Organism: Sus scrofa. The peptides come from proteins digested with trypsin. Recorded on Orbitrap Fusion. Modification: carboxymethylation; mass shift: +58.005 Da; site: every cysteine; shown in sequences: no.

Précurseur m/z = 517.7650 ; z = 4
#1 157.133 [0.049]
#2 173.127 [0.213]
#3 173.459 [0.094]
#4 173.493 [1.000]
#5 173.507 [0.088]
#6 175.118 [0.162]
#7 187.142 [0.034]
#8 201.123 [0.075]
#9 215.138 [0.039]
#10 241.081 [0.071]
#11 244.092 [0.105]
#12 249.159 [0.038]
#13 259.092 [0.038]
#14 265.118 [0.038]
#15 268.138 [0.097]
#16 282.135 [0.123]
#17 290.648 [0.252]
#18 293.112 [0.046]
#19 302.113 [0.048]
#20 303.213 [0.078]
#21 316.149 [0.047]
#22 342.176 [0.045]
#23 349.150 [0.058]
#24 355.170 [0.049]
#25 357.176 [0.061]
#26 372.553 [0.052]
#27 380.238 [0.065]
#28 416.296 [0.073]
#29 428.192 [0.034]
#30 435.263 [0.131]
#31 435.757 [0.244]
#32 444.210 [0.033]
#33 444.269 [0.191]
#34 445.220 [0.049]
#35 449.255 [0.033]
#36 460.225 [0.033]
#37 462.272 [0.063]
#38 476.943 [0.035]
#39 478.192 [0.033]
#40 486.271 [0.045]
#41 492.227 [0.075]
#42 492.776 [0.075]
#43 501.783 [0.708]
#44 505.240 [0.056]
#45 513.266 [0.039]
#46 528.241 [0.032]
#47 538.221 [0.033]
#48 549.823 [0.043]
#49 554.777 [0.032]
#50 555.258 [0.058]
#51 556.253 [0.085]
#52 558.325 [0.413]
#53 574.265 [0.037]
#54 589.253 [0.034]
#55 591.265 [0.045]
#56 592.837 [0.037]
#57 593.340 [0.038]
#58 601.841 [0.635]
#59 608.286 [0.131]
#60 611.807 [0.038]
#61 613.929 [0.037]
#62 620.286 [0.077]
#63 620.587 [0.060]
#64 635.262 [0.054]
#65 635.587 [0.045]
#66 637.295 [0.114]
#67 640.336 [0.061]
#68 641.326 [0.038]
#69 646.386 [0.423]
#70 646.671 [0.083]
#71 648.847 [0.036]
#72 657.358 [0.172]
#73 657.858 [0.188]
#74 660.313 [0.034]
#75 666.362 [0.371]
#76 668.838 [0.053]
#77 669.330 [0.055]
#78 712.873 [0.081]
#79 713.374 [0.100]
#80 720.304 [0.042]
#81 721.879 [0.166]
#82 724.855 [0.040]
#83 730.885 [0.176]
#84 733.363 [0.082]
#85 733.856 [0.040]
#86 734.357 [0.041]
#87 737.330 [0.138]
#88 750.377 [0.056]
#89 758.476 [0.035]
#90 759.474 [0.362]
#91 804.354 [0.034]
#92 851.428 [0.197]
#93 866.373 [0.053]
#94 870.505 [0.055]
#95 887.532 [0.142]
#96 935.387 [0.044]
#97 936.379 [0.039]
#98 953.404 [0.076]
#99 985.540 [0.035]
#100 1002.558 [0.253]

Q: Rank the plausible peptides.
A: MKNAYEESLDQLETLKR (prob. 99%)

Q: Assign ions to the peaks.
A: 501.783 is y8++ | 601.841 is y10++ | 646.386 is y5+ | 558.325 is y9++ | 666.362 is y11++ | 759.474 is y6+ | 1002.558 is y8+ | 435.757 is y7-NH3++ | 173.127 is int SL-CO | 444.269 is y7++ | 657.858 is y11-H2O++ M+1 | 730.885 is y12++ | 657.358 is y11-H2O++ | 721.879 is y12-H2O++ | 175.118 is y1+ | 887.532 is y7+ | 737.330 is b6+ | 608.286 is b5+ | 435.263 is y7-H2O++ | 244.092 is int DQ | 303.213 is y2+ | 953.404 is b8+ | 201.123 is int SL | 492.776 is y8-H2O++ | 416.296 is y3+ | 241.081 is int EE-H2O | 380.238 is y6++ | 357.176 is int LDQ | 349.150 is int NAY | 870.505 is y7-NH3+ | 866.373 is b7+ | 372.553 is y9+++ | 445.220 is b4+ | 316.149 is int SLD | 293.112 is int YE | 591.265 is b10++ | 935.387 is b8-H2O+ | 720.304 is b6-NH3+ | 513.266 is p-H2O++++ | 215.138 is int TL | 936.379 is b8-NH3+ | 259.092 is int EE | 593.340 is y10-H2O++ M+1 | 265.118 is int YE-CO | 592.837 is y10-H2O++ | 985.540 is y8-NH3+ | 428.192 is b4-NH3+ | 444.210 is int SLDQ | 478.192 is int NAYE

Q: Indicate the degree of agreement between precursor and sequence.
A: That is an error of +0.1 ppm, since the calculated m/z is 517.7649.

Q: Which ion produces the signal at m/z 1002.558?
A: That's y8+ at m/z 1002.558, in other words the last 8 residues (DQLETLKR), charge 1+.

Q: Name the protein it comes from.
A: Myosin-2 (MYH2, Q9TV63), residues 1488 to 1504; number of other genes with the same peptide: 2.

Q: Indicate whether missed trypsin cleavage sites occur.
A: Total missed: 2 (after K2 and K16).